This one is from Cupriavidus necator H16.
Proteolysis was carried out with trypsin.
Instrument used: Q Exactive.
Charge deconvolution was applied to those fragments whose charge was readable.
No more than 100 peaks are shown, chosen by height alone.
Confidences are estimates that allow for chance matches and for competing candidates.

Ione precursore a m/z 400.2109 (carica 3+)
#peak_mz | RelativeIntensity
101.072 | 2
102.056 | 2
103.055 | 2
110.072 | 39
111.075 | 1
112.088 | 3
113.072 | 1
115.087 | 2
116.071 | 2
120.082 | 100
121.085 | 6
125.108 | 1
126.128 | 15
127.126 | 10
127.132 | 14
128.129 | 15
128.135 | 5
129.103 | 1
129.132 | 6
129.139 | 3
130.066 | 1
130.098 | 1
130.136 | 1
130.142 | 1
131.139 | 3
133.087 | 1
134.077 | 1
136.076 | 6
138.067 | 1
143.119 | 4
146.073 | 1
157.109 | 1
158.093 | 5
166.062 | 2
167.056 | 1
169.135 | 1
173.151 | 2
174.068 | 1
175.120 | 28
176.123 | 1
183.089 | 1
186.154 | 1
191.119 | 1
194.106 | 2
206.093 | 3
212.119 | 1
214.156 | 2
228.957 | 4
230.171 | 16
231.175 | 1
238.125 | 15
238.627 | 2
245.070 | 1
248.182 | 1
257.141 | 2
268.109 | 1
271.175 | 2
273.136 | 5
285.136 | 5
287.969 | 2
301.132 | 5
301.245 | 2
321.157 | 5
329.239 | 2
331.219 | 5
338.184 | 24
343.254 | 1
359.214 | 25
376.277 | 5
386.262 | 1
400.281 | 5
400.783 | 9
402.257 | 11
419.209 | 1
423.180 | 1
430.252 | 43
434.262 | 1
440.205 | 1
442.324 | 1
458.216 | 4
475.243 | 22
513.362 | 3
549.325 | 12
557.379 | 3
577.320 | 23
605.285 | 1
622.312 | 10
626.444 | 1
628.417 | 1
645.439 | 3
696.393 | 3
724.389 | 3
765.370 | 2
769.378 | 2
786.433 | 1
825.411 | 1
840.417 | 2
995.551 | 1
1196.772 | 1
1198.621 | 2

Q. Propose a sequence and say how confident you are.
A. [TMT6plex]-EAFFHYR (very high, 99%)

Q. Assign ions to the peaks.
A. 102.06: imm(E), 110.07: imm(H), 111.08: imm(H) M+1, 112.09: imm(R-NH3), 120.08: imm(F), 121.09: imm(F) M+1, 126.13: reporter, 127.13: reporter, 127.13: reporter, 128.13: reporter, 128.14: reporter, 129.13: reporter, 129.14: reporter, 130.14: reporter, 130.14: reporter, 131.14: reporter, 136.08: imm(Y), 157.11: y1-H2O, 158.09: y1-NH3, 175.12: y1, 176.12: y1 M+1, 230.17: cleaved tag, 231.18: cleaved tag M+1, 238.13: y3²⁺, 238.63: y3²⁺ M+1, 257.14: int(FH-CO), 273.14: int(HY-CO), 285.14: int(FH), 301.13: int(HY), 321.16: y2-NH3, 331.22: a1, 338.18: y2, 359.21: b1, 402.26: a2, 430.25: b2, 458.22: y3-NH3, 475.24: y3, 549.33: a3, 577.32: b3, 605.29: y4-NH3, 622.31: y4, 696.39: a4, 724.39: b4, 769.38: y5, 840.42: y6, 1198.62: parent

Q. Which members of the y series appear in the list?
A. y1, y2, y3, y4, y5 and y6.

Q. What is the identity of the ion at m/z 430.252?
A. At m/z 430.252: b2, corresponding to the first 2 residues (EA), charge 1+.